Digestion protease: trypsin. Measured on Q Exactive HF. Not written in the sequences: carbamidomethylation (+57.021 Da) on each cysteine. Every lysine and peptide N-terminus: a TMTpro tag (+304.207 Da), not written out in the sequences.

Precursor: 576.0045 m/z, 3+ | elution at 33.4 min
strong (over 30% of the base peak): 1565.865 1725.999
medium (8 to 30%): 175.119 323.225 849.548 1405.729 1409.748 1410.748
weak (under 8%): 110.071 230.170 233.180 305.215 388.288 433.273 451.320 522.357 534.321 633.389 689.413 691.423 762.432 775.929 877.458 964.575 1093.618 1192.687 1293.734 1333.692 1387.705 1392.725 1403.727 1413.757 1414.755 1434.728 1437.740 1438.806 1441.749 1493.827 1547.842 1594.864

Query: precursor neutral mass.
Evaluating 3 × (m/z − 1.00728) gives 1724.992 Da.

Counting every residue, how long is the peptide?
Residue count: 9.

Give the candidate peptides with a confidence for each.
QTVEDEKLR
Confidence: 0.99

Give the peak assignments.
175.12 (y1+), 305.22 (tag ion), 433.27 (b1+), 534.32 (b2+), 633.39 (b3+), 762.43 (b4+), 849.55 (y4+), 877.46 (b5+), 964.58 (y5+), 1093.62 (y6+), 1192.69 (y7+), 1293.73 (y8+), 1438.81 (b7+), 1726.00 (prec+)

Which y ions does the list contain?
y1, y4, y5, y6, y7 and y8.

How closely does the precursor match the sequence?
Computed m/z 576.0045, giving -0.1 ppm error.

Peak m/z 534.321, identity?
m/z 534.321 is labelled b2+, which refers to the first 2 residues (QT), charge 1+.

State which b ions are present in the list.
b1, b2, b3, b4, b5 and b7.